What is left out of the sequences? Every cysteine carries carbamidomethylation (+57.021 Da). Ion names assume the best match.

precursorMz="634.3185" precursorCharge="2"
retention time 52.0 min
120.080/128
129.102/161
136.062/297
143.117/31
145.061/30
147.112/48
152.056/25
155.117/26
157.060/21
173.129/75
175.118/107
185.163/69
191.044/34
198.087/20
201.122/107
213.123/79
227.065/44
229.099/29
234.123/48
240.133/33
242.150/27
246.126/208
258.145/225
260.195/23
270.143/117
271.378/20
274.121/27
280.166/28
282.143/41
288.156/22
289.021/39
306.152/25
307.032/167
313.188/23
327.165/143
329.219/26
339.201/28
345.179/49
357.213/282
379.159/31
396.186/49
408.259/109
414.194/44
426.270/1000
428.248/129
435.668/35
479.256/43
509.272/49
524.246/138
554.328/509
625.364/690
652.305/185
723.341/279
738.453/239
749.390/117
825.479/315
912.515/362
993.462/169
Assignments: 147.112 y1 | 260.195 y2 | 524.246 y4 | 652.305 y6 | 723.341 y7 | 145.061 b2 | 258.145 b3 | 345.179 b4 | 129.102 y1-H2O | 329.219 y3-H3PO4 | 426.270 y4-H3PO4 | 554.328 y6-H3PO4 | 625.364 y7-H3PO4 | 313.188 y7-H3PO4++ | 738.453 y8-H3PO4 | 825.479 y9-H3PO4 | 912.515 y10-H3PO4 | 993.462 y10-NH3 | 240.133 b3-H2O | 327.165 b4-H2O | 414.194 b5-H2O | 173.129 internal LS-CO | 201.122 internal LS | 242.150 internal LAG | 270.143 internal LSS-H2O | 288.156 internal LSS
Interpretation: SGLSSLAGAPS[+79.9663]LK - high, 99%
Molecular formula: C51H91N14O21P; Error: +0.3 ppm; Intensity explained: 68%; Bond coverage: 8 of 12; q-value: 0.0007; Protein match: Centrosomal protein 43 (CEP43, O95684)

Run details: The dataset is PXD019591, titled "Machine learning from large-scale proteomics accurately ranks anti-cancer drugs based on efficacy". Sampled organism(s): Homo sapiens. Conditions of this sample: material: cancer cell line. Enzyme: trypsin. Spectra from Q Exactive Plus.